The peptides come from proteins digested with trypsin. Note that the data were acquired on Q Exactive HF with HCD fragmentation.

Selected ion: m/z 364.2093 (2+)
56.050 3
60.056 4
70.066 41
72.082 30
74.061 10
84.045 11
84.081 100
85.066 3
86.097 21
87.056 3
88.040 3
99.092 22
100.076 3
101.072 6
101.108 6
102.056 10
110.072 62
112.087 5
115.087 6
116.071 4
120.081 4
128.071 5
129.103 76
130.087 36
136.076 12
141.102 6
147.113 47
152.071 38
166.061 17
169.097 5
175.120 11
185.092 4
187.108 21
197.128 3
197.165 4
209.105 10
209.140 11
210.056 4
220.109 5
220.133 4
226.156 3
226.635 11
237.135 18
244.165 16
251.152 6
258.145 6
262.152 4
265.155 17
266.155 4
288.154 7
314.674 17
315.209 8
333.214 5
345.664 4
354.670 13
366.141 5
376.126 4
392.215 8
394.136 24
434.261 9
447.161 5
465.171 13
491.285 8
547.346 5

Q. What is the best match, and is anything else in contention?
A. VHVSGTK - 95%

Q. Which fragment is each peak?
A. 147.113 (y1), 392.215 (y4), 491.285 (y5), 314.674 (y6 2+), 237.135 (b2), 129.103 (y1-H2O), 130.087 (y1-NH3), 288.154 (y3-NH3), 209.140 (a2), 72.082 (imm V), 74.061 (imm T), 84.081 (imm K-NH3), 101.108 (imm K), 110.072 (imm H)

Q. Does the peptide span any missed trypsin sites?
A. None.